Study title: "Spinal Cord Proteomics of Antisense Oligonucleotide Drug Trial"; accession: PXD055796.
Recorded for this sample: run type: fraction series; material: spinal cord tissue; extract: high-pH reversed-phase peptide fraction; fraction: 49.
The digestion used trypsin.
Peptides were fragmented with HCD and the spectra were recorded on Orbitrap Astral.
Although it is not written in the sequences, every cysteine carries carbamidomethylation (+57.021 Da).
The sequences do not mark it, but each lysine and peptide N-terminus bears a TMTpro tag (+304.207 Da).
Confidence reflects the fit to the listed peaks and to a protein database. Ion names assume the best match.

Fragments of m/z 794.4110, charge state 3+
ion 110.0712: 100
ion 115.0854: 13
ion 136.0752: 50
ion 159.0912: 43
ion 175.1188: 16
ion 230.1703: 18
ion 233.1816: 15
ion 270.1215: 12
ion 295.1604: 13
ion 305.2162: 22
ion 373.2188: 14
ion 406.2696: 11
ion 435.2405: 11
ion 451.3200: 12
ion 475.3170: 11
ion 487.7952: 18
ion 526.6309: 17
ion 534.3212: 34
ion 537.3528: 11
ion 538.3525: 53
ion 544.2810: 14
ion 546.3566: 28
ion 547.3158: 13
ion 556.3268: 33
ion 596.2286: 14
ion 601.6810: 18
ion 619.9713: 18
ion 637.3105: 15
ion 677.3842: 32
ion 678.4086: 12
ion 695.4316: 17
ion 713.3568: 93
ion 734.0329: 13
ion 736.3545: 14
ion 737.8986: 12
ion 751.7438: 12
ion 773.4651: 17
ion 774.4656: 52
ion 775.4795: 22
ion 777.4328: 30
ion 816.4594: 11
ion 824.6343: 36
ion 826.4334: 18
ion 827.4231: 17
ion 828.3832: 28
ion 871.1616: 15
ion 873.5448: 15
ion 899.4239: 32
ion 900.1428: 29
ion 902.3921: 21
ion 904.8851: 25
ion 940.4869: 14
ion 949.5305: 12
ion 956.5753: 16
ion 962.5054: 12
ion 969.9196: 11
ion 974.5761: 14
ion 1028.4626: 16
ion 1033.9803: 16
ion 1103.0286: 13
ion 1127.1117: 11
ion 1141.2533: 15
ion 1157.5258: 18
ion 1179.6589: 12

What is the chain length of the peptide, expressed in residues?
Residue count: 20.

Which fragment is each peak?
175.12: y1 +R, 373.22: y3 +PT, 713.36: y7, 828.38: y8 +D, 899.42: y9 +A, 1028.46: y10 +E, 1157.53: y11 +E, 475.32: b2 +VA, 546.36: b3 +A, 774.47: b5 +ID, 873.54: b6 +V, 974.58: b7 +T, 556.33: b8^2 +H, 677.38: b10^2 +LE, 777.43: b12^2 +EA, 940.49: b16^2, 956.58: b7-H2O, 547.32: b8-H2O^2, 110.07: imm(H), 305.22: cleaved tag

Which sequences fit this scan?
VAAIDVTHLEEADGGPEPTR
Est. probability: 99%
Other contenders: none close

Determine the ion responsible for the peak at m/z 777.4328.
The peak at m/z 777.4328 comes from b12^2, that is, the first 12 residues (VAAIDVTHLEEA), charge 2+.

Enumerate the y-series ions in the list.
y1, y3, y7, y8, y9, y10 and y11.

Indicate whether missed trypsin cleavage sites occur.
No missed cleavages.